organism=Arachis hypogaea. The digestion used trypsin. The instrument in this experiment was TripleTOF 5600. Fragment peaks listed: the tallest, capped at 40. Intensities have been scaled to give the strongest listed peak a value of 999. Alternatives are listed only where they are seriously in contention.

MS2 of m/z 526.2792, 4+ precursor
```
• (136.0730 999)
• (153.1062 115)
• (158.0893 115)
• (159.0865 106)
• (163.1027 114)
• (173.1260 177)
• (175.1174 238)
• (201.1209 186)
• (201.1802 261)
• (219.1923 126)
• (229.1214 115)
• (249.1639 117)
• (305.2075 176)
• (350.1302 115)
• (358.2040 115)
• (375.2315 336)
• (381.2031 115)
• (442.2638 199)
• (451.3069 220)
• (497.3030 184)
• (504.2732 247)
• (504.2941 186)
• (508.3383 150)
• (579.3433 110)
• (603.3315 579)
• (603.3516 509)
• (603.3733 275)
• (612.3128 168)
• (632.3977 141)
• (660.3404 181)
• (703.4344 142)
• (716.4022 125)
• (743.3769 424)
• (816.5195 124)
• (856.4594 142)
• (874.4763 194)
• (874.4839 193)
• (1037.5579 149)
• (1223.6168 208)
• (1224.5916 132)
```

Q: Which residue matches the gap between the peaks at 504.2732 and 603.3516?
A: Between the peaks lies a gap of 99.0784, matching valine (V), for which the residue mass is 99.0684.

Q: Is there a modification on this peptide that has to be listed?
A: Yes. To be listed: an iTRAQ 8-plex tag on the N-terminus.

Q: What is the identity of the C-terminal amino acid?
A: Arginine, i.e. R.

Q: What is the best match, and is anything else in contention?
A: (itraq8)-HSMTLYADYIVESLR
How sure: 99%
Other candidates: none

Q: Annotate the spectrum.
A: 136.0730 imm Y; 158.0893 y1-NH3; 175.1174 y1; 358.2040 y3-NH3; 375.2315 y3; 381.2031 b4^2; 442.2638 b1; 504.2732 y4; 603.3516 y5; 612.3128 b8^2; 660.3404 b3; 743.3769 b4-H2O; 856.4594 b5-H2O; 874.4763 b5; 1037.5579 b6; 1223.6168 b8

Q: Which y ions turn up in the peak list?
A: y1, y3, y4 and y5.

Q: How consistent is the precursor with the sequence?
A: Using the theoretical m/z of 526.2778, one obtains an error of +2.7 ppm.

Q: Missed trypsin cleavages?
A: None.